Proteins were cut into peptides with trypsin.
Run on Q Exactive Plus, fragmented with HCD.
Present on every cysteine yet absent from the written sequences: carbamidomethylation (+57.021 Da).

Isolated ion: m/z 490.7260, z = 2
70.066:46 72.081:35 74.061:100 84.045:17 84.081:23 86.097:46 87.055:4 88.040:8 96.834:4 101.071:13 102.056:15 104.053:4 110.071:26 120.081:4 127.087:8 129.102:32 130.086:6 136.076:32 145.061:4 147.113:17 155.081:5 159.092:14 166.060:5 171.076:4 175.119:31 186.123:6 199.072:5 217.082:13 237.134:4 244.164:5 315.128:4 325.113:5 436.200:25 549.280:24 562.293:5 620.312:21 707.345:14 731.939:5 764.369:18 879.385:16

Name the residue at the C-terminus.
It is lysine (K).

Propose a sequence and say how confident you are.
{"TDGCTGKNK": 0.98}

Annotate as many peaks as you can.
{"74.061": "a1", "129.102": "y1-H2O", "84.081": "immonium K-NH3", "764.369": "y7", "147.113": "y1", "879.385": "y8", "707.345": "y6", "217.082": "b2", "88.040": "immonium D", "130.086": "y1-NH3", "199.072": "b2-H2O", "87.055": "immonium N"}